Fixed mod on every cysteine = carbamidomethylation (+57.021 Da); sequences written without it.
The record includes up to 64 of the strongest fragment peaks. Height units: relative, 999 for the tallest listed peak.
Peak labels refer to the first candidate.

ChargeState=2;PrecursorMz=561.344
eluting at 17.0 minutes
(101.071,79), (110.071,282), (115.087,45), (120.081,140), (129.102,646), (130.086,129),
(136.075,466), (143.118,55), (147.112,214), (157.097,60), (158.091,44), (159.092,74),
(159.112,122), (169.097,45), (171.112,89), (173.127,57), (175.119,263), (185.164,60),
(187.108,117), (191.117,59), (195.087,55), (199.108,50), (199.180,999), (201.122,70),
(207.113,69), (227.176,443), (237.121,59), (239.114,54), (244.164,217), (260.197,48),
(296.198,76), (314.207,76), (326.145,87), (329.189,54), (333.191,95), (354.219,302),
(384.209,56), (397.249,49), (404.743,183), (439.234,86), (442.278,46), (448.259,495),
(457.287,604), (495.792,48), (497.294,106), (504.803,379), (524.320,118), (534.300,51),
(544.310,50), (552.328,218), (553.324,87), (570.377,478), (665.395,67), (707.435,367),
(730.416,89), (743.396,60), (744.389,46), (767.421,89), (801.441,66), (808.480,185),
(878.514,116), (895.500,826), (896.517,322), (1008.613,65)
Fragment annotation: 147.112 (y1), 244.164 (y2), 457.287 (y4), 570.377 (y5), 707.435 (y6), 354.219 (y6^2), 808.480 (y7), 404.743 (y7^2), 895.500 (y8), 448.259 (y8^2), 1008.613 (y9), 504.803 (y9^2), 227.176 (b2), 314.207 (b3), 665.395 (b6), 878.514 (b8), 129.102 (y1-18), 130.086 (y1-17), 495.792 (y9-18^2), 296.198 (b3-18), 397.249 (b4-18), 534.300 (b5-18), 199.180 (a2), 552.328 (prec-18^2), 143.118 (internal-LG-28), 171.112 (internal-LG), 173.127 (internal-LS-28), 201.122 (internal-LS), 239.114 (internal-TH), 326.145 (internal-STH), 110.071 (immonium H)
Potential peptides:
1) ILSTHLGRPK (confidence 99%)
Modifications: none
Formula: C50H88N16O13
Theoretical neutral mass: 1120.6717 Da
Bonds covered: 8 of 9

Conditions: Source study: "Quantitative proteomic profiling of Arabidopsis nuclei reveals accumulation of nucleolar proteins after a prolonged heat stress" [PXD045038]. The sample under study is from Arabidopsis thaliana. The study asks how heat stress changes the nuclear proteome of Arabidopsis seedlings. Nuclei were isolated from 15-day-old Col-0 seedlings at 22 °C, after 37 °C for 4 h or 24 h, and after 24 h recovery at 22 °C, with three biological replicates each, and analysed by label-free quantification. Experimental condition: strain: Col-0; material: seedling nuclei; time: 15-day-old seedlings; medium: MS medium with 1% sucrose; extract: nuclear protein extract. For digestion, trypsin was used. Instrument = Q Exactive Plus.